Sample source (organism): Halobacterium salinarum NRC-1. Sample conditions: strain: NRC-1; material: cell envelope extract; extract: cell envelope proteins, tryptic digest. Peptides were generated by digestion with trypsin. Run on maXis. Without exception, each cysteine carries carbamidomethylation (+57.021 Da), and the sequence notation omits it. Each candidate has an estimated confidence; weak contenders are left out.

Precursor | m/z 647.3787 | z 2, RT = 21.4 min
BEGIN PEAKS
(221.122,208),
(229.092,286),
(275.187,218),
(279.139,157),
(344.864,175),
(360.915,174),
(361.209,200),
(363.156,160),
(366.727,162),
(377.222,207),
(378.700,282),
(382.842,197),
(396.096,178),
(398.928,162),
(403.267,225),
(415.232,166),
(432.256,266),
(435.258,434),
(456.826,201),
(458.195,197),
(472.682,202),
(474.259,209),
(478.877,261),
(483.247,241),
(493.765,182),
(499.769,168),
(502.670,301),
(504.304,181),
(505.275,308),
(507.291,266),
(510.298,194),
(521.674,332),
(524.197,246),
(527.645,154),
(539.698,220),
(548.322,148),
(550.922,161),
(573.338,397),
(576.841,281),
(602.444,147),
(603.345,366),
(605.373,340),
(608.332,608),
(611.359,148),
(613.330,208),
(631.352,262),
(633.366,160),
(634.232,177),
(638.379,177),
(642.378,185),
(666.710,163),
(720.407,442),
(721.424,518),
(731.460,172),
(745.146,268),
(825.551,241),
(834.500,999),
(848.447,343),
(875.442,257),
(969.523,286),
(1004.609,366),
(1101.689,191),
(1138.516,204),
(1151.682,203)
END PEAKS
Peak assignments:
361.209: y7++
432.256: y4-H2O
507.291: y5
573.338: b6
603.345: y12-NH3++
608.332: y6
638.379: precursor-H2O++
721.424: y7
834.500: y8
1004.609: y10
1151.682: y11
Call: AAFGLLITGFGVK [confident]
Share of listed intensity explained: 27%; Backbone bonds with an ion: 6 of 12; Precursor neutral mass: 1292.743 Da; Residues the ladder does not order: G4-L5, G9-K13